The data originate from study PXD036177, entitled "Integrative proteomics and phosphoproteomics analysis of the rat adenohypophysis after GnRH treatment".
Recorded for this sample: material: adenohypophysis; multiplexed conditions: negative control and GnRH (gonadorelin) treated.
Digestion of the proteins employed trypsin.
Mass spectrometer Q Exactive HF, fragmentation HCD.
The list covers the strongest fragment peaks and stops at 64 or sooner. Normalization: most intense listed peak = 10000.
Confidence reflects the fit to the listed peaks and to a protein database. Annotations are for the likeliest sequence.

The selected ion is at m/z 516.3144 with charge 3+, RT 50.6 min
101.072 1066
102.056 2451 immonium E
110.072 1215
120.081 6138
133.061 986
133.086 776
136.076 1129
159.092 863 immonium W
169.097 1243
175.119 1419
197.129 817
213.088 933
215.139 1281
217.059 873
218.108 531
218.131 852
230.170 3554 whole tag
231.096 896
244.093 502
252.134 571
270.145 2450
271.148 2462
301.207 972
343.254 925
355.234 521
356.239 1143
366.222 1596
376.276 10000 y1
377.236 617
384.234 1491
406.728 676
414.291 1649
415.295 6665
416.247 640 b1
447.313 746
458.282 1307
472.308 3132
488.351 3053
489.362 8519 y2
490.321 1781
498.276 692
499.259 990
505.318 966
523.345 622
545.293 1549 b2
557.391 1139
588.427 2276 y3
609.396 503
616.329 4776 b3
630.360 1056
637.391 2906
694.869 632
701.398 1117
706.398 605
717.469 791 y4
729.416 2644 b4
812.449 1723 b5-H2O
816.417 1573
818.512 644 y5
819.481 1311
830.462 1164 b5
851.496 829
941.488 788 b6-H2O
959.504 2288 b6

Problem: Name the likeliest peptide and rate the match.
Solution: (+229.16)-WEALTEVLK(+229.16)
Confidence in the match: almost certain
Alternatives: none found